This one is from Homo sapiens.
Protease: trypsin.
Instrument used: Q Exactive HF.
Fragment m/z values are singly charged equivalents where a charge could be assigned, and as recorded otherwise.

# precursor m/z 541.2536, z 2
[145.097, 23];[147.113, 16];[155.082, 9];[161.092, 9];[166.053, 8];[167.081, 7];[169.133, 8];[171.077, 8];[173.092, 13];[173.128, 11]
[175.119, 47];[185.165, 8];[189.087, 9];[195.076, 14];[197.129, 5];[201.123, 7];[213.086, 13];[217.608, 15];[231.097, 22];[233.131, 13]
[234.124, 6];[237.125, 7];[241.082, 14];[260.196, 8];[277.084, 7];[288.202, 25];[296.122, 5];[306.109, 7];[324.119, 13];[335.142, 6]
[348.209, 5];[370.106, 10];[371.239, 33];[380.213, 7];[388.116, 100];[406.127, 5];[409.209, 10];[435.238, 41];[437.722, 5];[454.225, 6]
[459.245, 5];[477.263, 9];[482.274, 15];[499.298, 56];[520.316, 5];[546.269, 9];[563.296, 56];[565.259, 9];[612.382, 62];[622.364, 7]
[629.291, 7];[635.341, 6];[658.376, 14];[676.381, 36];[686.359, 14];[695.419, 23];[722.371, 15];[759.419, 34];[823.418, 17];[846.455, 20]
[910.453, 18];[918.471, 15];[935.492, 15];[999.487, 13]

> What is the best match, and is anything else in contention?
EEM[Oxidation]LQM[Oxidation]IR
Posterior probability: 99%

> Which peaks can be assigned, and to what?
m/z 388.12: b3-H2O+
m/z 612.38: y5-CH4SO+
m/z 499.30: y4-CH4SO+
m/z 563.30: y4+
m/z 175.12: y1+
m/z 435.24: y3+
m/z 676.38: y5+
m/z 759.42: y6-CH4SO+
m/z 371.24: y3-CH4SO+
m/z 288.20: y2+
m/z 231.10: a2+
m/z 823.42: y6+
m/z 241.08: b2-H2O+
m/z 546.27: y4-NH3+
m/z 406.13: b3+

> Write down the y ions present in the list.
y1, y2, y3, y4, y5 and y6.

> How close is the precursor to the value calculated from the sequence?
The calculated value is m/z 541.2545, and the resulting error is -1.6 ppm.

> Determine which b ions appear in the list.
b3.